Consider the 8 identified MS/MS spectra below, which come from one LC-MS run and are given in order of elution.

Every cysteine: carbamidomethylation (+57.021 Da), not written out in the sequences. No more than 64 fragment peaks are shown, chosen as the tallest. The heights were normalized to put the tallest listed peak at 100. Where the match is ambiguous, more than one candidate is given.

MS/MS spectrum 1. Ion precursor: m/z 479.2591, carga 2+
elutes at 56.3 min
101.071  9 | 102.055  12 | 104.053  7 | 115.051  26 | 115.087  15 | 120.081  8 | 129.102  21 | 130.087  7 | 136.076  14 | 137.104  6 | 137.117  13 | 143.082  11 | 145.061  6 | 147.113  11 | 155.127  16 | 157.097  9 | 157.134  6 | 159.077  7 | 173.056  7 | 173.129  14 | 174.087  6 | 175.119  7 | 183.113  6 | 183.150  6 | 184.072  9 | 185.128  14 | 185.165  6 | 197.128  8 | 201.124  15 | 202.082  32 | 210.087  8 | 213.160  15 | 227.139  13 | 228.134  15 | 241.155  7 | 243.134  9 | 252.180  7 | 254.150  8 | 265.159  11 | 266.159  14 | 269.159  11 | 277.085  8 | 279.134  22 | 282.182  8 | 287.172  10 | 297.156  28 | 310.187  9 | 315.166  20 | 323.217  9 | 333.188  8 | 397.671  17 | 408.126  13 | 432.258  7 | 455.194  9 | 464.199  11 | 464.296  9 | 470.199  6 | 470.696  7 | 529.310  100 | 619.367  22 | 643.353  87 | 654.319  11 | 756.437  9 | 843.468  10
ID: (+43.01)-ASINPVTGR
Match probability: 0.99
Modified residues: carbamylation on the N-terminus
Ion assignments:
y1: 175.12
y3: 333.19
y4: 432.26
y5: 529.31
y5^2: 265.16
y6: 643.35
y7: 756.44
y8: 843.47
b1: 115.05
b2: 202.08
b3: 315.17
b2-H2O: 184.07
b3-H2O: 297.16
a2: 174.09
a3: 287.17
int(TG): 159.08
int(SI-CO): 173.13
int(SI-H2O): 183.11
int(PV): 197.13
int(SI): 201.12
int(IN): 228.13

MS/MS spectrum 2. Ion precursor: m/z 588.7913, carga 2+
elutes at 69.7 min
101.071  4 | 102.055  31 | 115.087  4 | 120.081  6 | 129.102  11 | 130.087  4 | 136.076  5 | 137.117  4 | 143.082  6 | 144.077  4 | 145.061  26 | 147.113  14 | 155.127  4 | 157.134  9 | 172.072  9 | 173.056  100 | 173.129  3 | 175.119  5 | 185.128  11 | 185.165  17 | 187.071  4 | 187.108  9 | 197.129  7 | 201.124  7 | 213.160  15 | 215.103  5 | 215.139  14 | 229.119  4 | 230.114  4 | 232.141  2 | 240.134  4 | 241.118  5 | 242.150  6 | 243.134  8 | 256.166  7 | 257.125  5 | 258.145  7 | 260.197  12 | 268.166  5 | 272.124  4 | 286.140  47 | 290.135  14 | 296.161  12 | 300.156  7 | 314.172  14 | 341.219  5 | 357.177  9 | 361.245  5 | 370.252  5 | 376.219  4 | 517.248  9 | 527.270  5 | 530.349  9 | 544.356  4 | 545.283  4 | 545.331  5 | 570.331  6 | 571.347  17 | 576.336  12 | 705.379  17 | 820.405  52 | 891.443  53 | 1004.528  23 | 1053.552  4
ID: (+43.01)-ELADESQTLK
Match probability: 0.99
Modified residues: carbamylation on the N-terminus
Ion assignments:
y1: 147.11
y2: 260.20
y3: 361.25
y5: 576.34
y6: 705.38
y7: 820.41
y8: 891.44
y9: 1004.53
b1: 173.06
b2: 286.14
b3: 357.18
y1-H2O: 129.10
y1-NH3: 130.09
a1: 145.06
a2: 258.15
int(LA-CO): 157.13
int(LA): 185.13
int(AD): 187.07
int(TL-H2O): 197.13
int(TL): 215.14
int(QT): 230.11
int(LAD): 300.16
Imm-Q: 101.07
Imm-E: 102.06

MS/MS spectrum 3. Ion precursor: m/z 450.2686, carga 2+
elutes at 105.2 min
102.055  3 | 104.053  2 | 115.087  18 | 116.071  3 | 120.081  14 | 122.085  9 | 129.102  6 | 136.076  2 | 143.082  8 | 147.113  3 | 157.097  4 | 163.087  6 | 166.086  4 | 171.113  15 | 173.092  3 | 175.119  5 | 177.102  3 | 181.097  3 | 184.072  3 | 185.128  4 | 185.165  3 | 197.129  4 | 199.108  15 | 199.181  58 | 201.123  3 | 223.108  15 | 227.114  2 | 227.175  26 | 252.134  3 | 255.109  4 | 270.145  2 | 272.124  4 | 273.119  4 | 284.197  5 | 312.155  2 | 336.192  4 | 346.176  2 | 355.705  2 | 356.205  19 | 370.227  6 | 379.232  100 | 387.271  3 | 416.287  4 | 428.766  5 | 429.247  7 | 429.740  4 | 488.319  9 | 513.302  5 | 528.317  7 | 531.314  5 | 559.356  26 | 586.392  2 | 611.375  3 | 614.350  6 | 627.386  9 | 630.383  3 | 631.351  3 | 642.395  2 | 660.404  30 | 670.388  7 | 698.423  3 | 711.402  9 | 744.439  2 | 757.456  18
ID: (+43.01)-VPTATLVR
Match probability: 0.99
Modified residues: carbamylation on the N-terminus
Ion assignments:
y1: 175.12
y3: 387.27
y4: 488.32
y5: 559.36
y6: 660.40
y7: 757.46
y7^2: 379.23
b1: 143.08
y6-H2O: 642.40
y7-H2O^2: 370.23
a1: 115.09
int(PTA-H2O): 252.13
int(PTA): 270.15

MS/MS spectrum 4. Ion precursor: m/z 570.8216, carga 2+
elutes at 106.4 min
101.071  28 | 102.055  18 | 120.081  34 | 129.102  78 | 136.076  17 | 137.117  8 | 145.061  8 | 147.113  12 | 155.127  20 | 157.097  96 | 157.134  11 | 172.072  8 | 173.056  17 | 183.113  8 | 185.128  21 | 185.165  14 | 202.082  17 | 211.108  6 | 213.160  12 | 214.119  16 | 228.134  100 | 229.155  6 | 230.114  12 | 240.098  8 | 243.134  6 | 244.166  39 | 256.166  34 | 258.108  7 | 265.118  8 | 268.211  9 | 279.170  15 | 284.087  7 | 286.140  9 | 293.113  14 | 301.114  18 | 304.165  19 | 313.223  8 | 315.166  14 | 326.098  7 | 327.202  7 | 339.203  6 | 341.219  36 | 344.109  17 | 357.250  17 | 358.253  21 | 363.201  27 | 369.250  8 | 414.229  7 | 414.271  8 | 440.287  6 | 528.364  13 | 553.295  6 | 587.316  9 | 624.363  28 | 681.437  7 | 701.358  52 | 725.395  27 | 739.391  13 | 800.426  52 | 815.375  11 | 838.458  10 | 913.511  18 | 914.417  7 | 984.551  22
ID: (+43.01)-LALVNNTQPK
Match probability: 0.99
Modified residues: carbamylation on the N-terminus
Ion assignments:
y1: 147.11
y2: 244.17
y5: 587.32
y6: 701.36
y7: 800.43
y8: 913.51
y9: 984.55
b1: 157.10
b2: 228.13
b3: 341.22
b4: 440.29
a1: 129.10
a3: 313.22
int(AL-CO): 157.13
int(AL): 185.13
int(LV-CO): 185.17
int(LV): 213.16
int(VN): 214.12
int(TQ): 230.11
int(LVN): 327.20
Imm-Q: 101.07

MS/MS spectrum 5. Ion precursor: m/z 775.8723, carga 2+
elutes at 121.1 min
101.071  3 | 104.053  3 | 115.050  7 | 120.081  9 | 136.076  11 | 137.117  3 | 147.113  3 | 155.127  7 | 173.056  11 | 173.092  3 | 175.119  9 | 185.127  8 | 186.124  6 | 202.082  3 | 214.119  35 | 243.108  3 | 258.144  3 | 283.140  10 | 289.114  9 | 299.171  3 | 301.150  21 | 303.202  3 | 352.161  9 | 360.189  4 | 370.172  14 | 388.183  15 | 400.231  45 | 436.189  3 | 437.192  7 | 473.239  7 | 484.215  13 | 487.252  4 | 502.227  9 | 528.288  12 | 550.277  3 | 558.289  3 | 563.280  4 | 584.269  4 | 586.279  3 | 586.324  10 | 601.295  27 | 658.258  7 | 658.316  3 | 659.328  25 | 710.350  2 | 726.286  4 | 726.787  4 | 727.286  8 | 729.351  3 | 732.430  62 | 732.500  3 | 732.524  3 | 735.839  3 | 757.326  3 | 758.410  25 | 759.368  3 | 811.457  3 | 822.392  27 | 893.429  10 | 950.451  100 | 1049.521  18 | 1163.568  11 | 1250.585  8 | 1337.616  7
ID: (+43.01)-AVSSNVGAYMQPGAR
Match probability: 0.99
Modified residues: carbamylation on the N-terminus
Ion assignments:
y1: 175.12
y4: 400.23
y5: 528.29
y6: 659.33
y7: 822.39
y8: 893.43
y9: 950.45
y10: 1049.52
y11: 1163.57
y12: 1250.59
y13: 1337.62
b1: 115.05
b2: 214.12
b3: 301.15
b4: 388.18
b5: 502.23
b6: 601.30
b7: 658.32
b8: 729.35
b3-H2O: 283.14
b4-H2O: 370.17
b5-H2O: 484.22
b6-NH3: 584.27
a2: 186.12
a4: 360.19
int(SN): 202.08
int(SSN): 289.11
Imm-Q: 101.07
Imm-M: 104.05
Imm-Y: 136.08

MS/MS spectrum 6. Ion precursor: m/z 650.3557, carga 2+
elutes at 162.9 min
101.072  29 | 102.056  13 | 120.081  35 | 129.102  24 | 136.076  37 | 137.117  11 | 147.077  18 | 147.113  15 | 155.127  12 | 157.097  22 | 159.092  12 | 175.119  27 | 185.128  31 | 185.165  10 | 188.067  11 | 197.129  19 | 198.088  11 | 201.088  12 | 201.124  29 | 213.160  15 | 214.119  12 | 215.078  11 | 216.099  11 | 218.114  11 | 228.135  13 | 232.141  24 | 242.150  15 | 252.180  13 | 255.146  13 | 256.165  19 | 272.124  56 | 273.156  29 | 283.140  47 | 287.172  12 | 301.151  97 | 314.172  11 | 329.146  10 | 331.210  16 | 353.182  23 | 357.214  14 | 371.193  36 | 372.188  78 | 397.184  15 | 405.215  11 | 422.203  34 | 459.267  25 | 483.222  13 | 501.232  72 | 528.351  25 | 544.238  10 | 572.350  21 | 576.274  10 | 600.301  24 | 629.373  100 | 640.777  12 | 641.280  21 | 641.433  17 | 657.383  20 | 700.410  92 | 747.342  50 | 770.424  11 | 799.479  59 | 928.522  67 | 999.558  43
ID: (+43.01)-GSLAEVAGLQVGR
Match probability: 0.99
Modified residues: carbamylation on the N-terminus
Ion assignments:
y1: 175.12
y2: 232.14
y3: 331.21
y4: 459.27
y5: 572.35
y6: 629.37
y7: 700.41
y8: 799.48
y9: 928.52
y10: 999.56
b2: 188.07
b3: 301.15
b4: 372.19
b5: 501.23
b6: 600.30
b3-H2O: 283.14
b5-H2O: 483.22
a3: 273.16
int(VG-CO): 129.10
int(VG): 157.10
int(LA): 185.13
int(AE): 201.09
int(SL): 201.12
int(QV): 228.14
int(LQ): 242.15
int(LAE): 314.17
int(AEVA): 371.19
Imm-Q: 101.07
Imm-E: 102.06

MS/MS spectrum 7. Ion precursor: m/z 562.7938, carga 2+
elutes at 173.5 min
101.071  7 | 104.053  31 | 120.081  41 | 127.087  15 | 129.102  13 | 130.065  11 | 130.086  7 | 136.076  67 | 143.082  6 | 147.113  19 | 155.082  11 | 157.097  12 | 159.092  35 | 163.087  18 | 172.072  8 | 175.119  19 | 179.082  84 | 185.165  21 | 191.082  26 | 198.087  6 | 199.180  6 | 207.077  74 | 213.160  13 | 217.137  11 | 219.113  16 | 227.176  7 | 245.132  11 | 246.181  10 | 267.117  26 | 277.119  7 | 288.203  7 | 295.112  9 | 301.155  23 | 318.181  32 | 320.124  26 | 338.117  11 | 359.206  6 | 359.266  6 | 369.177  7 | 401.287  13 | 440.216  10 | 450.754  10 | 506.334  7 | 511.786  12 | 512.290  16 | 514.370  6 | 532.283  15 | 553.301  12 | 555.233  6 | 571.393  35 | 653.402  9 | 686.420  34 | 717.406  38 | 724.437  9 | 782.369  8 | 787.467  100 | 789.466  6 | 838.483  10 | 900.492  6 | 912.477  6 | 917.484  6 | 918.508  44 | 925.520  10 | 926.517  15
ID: (+43.01)-YMTDGILLR
Match probability: 0.99
Modified residues: carbamylation on the N-terminus
Ion assignments:
y1: 175.12
y2: 288.20
y3: 401.29
y4: 514.37
y5: 571.39
y6: 686.42
y7: 787.47
y8: 918.51
b1: 207.08
b2: 338.12
y8-H2O: 900.49
y8-H2O^2: 450.75
a1: 179.08
int(IL-CO): 199.18
int(IL): 227.18
Imm-M: 104.05
Imm-Y: 136.08

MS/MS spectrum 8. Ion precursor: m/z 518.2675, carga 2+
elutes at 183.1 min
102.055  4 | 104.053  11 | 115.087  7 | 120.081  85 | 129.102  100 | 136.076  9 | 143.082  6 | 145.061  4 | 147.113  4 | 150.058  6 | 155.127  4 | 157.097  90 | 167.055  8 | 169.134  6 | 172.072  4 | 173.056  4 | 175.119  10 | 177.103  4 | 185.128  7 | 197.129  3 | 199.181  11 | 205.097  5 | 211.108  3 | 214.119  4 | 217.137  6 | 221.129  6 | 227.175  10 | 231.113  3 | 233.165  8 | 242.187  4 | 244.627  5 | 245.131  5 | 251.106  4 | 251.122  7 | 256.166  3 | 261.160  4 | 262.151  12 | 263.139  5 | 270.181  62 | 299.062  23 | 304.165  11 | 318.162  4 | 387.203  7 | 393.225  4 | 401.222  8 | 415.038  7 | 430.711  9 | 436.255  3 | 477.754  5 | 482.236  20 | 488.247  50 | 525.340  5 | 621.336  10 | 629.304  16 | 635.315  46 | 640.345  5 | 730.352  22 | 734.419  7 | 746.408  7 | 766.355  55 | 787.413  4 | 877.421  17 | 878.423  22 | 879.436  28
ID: (+43.01)-LLMFPESR
Match probability: 0.99
Modified residues: carbamylation on the N-terminus
Ion assignments:
y1: 175.12
y2: 262.15
y4: 488.25
y4^2: 244.63
y5: 635.32
y5^2: 318.16
y6: 766.36
y7: 879.44
b1: 157.10
b2: 270.18
b3: 401.22
a1: 129.10
a2: 242.19
int(LM-CO): 217.14
int(LM): 245.13
Imm-E: 102.06
Imm-M: 104.05
Imm-F: 120.08

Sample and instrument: Sample: Homo sapiens. Conditions of this sample: material: cells; strain: 143B.TK- and its rho0 derivative (mixed); method: SILAC labelling, Q Exactive; silac mix: rho0 cells versus parental 143B.TK- cells. Digestion protease: trypsin. These are HCD spectra.